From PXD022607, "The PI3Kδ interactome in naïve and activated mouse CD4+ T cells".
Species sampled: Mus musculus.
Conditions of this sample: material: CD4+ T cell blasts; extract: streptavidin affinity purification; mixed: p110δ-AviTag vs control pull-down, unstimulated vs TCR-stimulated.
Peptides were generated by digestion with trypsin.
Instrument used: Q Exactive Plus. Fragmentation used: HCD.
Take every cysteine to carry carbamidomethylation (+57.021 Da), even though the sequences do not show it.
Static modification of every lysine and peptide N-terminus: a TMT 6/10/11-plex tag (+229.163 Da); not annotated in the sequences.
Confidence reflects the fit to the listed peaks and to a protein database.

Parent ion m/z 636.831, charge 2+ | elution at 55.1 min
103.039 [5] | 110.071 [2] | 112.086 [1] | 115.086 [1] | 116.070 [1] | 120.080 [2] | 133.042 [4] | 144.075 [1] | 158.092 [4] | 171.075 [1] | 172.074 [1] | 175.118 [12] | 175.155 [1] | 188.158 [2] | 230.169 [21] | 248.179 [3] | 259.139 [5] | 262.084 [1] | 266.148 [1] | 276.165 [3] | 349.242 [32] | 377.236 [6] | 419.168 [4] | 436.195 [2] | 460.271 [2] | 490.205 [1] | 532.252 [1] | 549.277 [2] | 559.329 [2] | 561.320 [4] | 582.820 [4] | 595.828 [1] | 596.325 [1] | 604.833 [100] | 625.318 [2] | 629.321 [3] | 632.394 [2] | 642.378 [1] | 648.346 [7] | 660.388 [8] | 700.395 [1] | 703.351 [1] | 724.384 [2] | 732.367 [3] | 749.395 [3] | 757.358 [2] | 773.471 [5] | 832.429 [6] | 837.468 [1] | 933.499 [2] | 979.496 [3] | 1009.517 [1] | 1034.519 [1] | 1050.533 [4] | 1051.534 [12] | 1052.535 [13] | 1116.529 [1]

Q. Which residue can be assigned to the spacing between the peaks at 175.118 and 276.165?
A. The match is threonine (T): gap 101.047, residue mass 101.048.

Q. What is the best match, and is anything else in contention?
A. FM(ox)TVLCTR
Probability correct: 0.99

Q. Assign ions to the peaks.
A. 112.09 -> imm. R-NH3 | 120.08 -> imm. F | 133.04 -> imm. C(cam) | 158.09 -> y1-NH3 | 175.12 -> y1 | 230.17 -> intact tag | 259.14 -> y2-NH3 | 276.17 -> y2 | 349.24 -> a1 | 377.24 -> b1 | 419.17 -> y3-NH3 | 436.20 -> y3 | 460.27 -> b2-CH4SO | 532.25 -> y4-NH3 | 549.28 -> y4 | 561.32 -> b3-CH4SO | 604.83 -> prec-CH4SO^2 | 625.32 -> b3 | 648.35 -> y5 | 660.39 -> b4-CH4SO | 724.38 -> b4 | 732.37 -> y6-NH3 | 749.40 -> y6 | 773.47 -> b5-CH4SO | 832.43 -> y7-CH4SO | 837.47 -> b5 | 933.50 -> b6-CH4SO | 979.50 -> b6-H2O